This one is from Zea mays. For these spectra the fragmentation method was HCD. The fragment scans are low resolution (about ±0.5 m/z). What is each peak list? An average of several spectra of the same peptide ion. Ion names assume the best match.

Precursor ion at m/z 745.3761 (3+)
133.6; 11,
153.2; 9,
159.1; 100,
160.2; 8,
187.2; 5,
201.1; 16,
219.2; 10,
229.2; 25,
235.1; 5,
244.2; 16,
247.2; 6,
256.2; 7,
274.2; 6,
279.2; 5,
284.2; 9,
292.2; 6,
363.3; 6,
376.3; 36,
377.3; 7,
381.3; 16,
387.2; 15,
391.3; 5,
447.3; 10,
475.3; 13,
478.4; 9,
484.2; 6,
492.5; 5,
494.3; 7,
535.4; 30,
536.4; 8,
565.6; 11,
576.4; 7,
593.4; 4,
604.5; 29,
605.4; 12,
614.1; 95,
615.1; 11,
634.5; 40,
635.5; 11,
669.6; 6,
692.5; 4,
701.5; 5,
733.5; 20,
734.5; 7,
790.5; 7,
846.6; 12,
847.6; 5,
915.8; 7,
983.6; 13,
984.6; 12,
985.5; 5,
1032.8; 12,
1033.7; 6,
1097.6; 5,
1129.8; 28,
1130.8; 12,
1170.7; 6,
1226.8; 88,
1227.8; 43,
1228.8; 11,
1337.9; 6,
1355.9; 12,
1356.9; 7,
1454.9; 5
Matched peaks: 244.2 = y2 +PK, 381.3 = y3 +H, 478.4 = y4 +P, 535.4 = y5 +G, 634.5 = y6 +V, 733.5 = y7 +V, 846.6 = y8 +L, 1032.8 = y10 +GE, 1129.8 = y11 +P, 565.6 = y11(2+), 1226.8 = y12 +P, 614.1 = y12(2+), 1355.9 = y13 +E, 1454.9 = y14 +V, 915.8 = y17(2+) +PMF, 219.2 = b2 +MS, 363.3 = y3-H2O, 1337.9 = y13-H2O, 669.6 = y13-H2O(2+), 201.1 = b2-H2O, 387.2 = b3-H2O, 159.1 = immonium W, 536.4 = y5+i, 635.5 = y6+i, 734.5 = y7+i, 847.6 = y8+i, 1033.7 = y10+i, 1130.8 = y11+i, 1227.8 = y12+i, 1356.9 = y13+i
Match: MSWPMFVEPPGELVVGPHPK
ID confidence: near certain, 99%
PTMs: none; Theoretical neutral mass: 2233.1064 Da; Intensity explained: 67%